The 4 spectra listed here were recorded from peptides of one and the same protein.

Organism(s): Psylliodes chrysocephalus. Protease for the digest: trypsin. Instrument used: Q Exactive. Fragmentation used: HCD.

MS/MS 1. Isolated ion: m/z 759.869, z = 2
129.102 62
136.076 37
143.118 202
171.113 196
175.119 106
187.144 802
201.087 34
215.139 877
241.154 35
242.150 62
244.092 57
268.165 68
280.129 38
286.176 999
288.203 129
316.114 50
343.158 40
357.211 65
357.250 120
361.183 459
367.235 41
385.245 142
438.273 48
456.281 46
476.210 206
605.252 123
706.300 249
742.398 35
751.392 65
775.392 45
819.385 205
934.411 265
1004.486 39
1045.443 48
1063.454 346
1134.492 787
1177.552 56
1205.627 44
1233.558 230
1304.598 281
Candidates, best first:
1. TLAVAEDLTEN[Deamidated]GER	confident
Fragment assignments:
m/z 143.118: int. AV-CO
m/z 171.113: int. AV
m/z 175.119: y1
m/z 187.144: a2
m/z 201.087: int. AE
m/z 215.139: b2
m/z 242.150: int. AVA
m/z 268.165: b3-H2O
m/z 286.176: b3
m/z 316.114: int. AED
m/z 357.250: a4
m/z 361.183: y3
m/z 367.235: b4-H2O
m/z 385.245: b4
m/z 438.273: b5-H2O
m/z 456.281: b5
m/z 476.210: y4
m/z 605.252: y5
m/z 706.300: y6
m/z 819.385: y7
m/z 934.411: y8
m/z 1045.443: y9-H2O
m/z 1063.454: y9
m/z 1134.492: y10
m/z 1233.558: y11
m/z 1304.598: y12

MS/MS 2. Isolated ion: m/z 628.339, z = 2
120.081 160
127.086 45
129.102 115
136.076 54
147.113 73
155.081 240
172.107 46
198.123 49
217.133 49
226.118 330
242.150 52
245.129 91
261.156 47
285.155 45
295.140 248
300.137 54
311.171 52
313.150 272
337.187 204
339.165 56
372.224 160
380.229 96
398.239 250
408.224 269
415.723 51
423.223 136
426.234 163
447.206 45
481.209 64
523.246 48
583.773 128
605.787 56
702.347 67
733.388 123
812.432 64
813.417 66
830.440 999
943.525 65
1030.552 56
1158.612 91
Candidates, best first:
1. PGASLPPLDFNK	confident
Fragment assignments:
m/z 120.081: imm. F
m/z 127.086: a2
m/z 129.102: y1-H2O
m/z 147.113: y1
m/z 155.081: b2
m/z 198.123: a3
m/z 226.118: b3
m/z 261.156: y2
m/z 285.155: a4
m/z 295.140: b4-H2O
m/z 313.150: b4
m/z 398.239: a5
m/z 408.224: y3
m/z 415.723: y7(2+)
m/z 423.223: int. PPLD
m/z 426.234: b5
m/z 523.246: y4
m/z 733.388: y6
m/z 812.432: y7-H2O
m/z 813.417: y7-NH3
m/z 830.440: y7
m/z 943.525: y8
m/z 1030.552: y9
m/z 1158.612: y11

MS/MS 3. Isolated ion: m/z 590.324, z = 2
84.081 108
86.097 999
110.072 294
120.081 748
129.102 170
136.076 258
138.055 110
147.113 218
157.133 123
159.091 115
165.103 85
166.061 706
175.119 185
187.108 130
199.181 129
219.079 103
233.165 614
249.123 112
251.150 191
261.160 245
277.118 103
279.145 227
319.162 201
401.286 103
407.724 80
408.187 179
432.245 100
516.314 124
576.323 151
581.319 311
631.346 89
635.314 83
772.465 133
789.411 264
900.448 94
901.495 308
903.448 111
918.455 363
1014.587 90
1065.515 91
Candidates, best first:
1. [Formyl]-HIEVQLLGDK	fairly confident
Fragment assignments:
m/z 84.081: imm. K-NH3
m/z 86.097: imm. L/I
m/z 110.072: imm. H
m/z 129.102: y1-H2O
m/z 147.113: y1
m/z 166.061: b1
m/z 251.150: a2
m/z 279.145: b2
m/z 319.162: y3
m/z 408.187: b3
m/z 432.245: y4
m/z 581.319: prec-H2O(2+)
m/z 635.314: b5
m/z 901.495: y8
m/z 1014.587: y9

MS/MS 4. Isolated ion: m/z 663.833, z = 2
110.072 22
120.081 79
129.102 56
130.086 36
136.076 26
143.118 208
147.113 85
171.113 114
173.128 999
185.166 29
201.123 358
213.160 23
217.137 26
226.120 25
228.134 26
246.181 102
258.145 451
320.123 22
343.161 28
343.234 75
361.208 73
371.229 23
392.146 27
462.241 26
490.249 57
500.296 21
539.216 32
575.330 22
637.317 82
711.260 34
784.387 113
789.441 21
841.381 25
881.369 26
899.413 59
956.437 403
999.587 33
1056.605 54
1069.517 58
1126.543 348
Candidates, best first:
1. SLGLGDFFEDVK	confident
Fragment assignments:
m/z 120.081: imm. F
m/z 129.102: y1-H2O
m/z 130.086: y1-NH3
m/z 143.118: int. LG-CO
m/z 147.113: y1
m/z 171.113: int. LG
m/z 173.128: a2
m/z 201.123: b2
m/z 228.134: int. GLG
m/z 246.181: y2
m/z 258.145: b3
m/z 320.123: int. GDF
m/z 343.161: int. GLGD
m/z 343.234: a4
m/z 361.208: y3
m/z 371.229: b4
m/z 392.146: int. FED
m/z 490.249: y4
m/z 539.216: int. DFFE
m/z 637.317: y5
m/z 784.387: y6
m/z 899.413: y7
m/z 956.437: y8
m/z 1069.517: y9
m/z 1126.543: y10

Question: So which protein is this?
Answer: Pyruvate carboxylase (PSYICH_LOCUS11609, A0A9P0CYZ9).

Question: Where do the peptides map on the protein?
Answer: HIEVQLLGDK (238-247), SLGLGDFFEDVK (886-897), PGASLPPLDFNK (984-995), TLAVAEDLTENGER (1067-1080).

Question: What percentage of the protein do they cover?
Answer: Of 1184 residues, they cover 48 (4%).